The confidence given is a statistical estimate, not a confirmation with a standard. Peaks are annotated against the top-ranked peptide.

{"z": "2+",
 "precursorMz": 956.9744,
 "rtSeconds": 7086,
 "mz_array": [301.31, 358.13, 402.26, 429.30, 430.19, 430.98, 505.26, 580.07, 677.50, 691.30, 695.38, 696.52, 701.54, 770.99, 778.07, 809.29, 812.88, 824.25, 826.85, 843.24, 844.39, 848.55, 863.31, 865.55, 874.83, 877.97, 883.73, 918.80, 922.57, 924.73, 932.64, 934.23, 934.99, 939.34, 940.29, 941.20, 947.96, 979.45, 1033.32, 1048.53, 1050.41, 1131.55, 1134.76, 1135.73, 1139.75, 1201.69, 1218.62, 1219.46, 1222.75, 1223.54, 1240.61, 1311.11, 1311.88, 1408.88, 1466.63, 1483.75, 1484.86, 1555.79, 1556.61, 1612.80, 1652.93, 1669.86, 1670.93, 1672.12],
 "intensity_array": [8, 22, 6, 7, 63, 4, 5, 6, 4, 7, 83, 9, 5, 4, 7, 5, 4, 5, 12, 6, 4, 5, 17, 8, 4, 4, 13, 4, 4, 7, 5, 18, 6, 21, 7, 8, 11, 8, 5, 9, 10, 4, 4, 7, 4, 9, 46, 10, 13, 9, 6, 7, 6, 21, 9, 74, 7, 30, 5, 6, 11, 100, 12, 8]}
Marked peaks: 1669.86 b14, 695.38 b5, 1483.75 y14, 430.19 b2, 1218.62 y11, 1555.79 b13, 358.13 y3, 1408.88 b12, 934.23 b8, 863.31 b7, 1222.75 b11, 1670.93 b14+i, 1652.93 b14-NH3, 947.96 parent-H2O^2, 1050.41 y9, 1219.46 y11+i, 696.52 b5+i, 1466.63 y14-NH3, 1048.53 b9, 865.55 y7, 979.45 y8, 301.31 b1, 1484.86 y14+i, 691.30 y5, 1135.73 b10, 402.26 a2, 1612.80 y15, 1556.61 b13+i, 505.26 y4, 1033.32 y9-NH3, 677.50 b5-H2O
Best hit: (+229.16)-AEPPAPAANSSWFNPQ
Conf.: 0.99
Calculated mass: 1911.9318 Da
Precursor error: +1.3 ppm
Bond coverage: 11 of 15
Neutral mass: 1911.934 Da
Specificity: one end was not made by the enzyme
Order taken from the database: P3-A5, P6-A7, P15-Q16

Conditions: The sample analysed here came from Paratrimastix pyriformis. Conditions of this sample: material: cells; tmt channels: differential centrifugation subcellular fractions (LOPIT). The peptides come from proteins digested with trypsin. Tandem mass spectra were obtained on Orbitrap Fusion by means of CID fragmentation. MS2 resolution: low (0.5 m/z tolerance).